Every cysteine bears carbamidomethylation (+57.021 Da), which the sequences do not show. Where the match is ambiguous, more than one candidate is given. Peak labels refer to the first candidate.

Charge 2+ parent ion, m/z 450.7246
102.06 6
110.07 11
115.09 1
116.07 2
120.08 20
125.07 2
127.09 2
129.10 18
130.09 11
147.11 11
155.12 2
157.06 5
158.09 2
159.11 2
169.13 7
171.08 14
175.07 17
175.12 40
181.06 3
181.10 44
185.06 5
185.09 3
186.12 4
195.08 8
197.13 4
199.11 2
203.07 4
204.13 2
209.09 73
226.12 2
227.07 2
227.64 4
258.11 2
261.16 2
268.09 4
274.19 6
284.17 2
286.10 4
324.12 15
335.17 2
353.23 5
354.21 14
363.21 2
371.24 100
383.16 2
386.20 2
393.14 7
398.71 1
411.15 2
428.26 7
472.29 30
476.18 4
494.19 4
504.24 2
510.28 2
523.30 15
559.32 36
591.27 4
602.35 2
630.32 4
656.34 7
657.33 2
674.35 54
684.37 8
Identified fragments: {"y1+": 175.12, "y2+": 274.19, "y3+": 371.24, "y4+": 472.29, "y5+": 559.32, "y6+": 674.35, "y7++": 386.20, "y1-NH3+": 158.09, "y3-H2O+": 353.23, "y3-NH3+": 354.21, "y4-H2O++": 227.64, "y6-H2O+": 656.34, "b2-H2O+": 209.09, "b3-H2O+": 324.12, "b4-H2O+": 411.15, "a1+": 102.06, "a2+": 199.11, "int. PV-CO": 169.13, "int. DS-CO": 175.07, "int. DS-H2O": 185.06, "int. PV": 197.13, "int. DS": 203.07}
Candidate: EPDSTPVR
Confidence: almost certain, 99%
Other contenders: none found
Mods: none
Elemental formula: C37H61N11O15
Theoretical neutral mass: 899.4349 Da
Error: -0.2 ppm
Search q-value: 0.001
Residues whose order the peaks leave open: none

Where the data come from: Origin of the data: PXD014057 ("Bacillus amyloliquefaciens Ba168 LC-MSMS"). organism=Bacillus amyloliquefaciens. The sample: strain: Ba168 (CGMCC 6462); material: culture supernatant proteins; medium: inorganic nitrogen medium (glucose, ammonium sulfate); time: 72 h; extract: ammonium sulfate precipitate, tryptic digest. Enzymatic digestion was performed using trypsin. Recorded on Q Exactive.